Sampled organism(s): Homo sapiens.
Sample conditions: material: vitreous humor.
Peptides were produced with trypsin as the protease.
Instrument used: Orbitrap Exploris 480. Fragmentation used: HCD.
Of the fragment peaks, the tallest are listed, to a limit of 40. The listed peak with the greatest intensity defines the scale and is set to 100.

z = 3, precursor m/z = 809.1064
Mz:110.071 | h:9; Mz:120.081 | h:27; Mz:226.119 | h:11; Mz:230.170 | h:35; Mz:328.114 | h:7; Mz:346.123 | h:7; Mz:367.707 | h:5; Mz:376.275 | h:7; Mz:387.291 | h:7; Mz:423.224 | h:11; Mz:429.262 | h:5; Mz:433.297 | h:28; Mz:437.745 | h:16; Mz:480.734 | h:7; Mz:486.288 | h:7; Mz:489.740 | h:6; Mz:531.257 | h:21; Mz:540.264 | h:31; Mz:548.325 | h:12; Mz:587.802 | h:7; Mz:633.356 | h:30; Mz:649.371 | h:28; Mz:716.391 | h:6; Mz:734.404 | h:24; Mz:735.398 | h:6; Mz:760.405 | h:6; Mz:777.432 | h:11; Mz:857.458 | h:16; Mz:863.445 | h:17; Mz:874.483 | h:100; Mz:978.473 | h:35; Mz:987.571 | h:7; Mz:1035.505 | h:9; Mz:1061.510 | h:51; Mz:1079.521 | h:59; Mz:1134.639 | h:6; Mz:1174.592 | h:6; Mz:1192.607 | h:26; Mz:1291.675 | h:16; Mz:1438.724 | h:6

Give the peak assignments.
y5 874.48, b8 1079.52, b8-H2O 1061.51, intact tag 230.17, b7 978.47, b4 633.36, y3 649.37, Imm-F 120.08, b9 1192.61, b5 734.40, b6 863.45, b10 1291.68, y5-NH3 857.46, y5^2 437.75, y2 548.33, int(PQ) 226.12, y4 777.43, int(TED) 346.12, int(TED-H2O) 328.11, y1 376.28, y6 987.57, b3 486.29, y4-NH3 760.41, b9-H2O 1174.59, y7 1134.64, b5-H2O 716.39, b2 429.26

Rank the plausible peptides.
1. (+229.16)-AQGFTEDTIVFLPQTD(+57.02)K(+229.16) (prob. 0.90)

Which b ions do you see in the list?
b2, b3, b4, b5, b6, b7, b8, b9 and b10.

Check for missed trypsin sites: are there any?
None.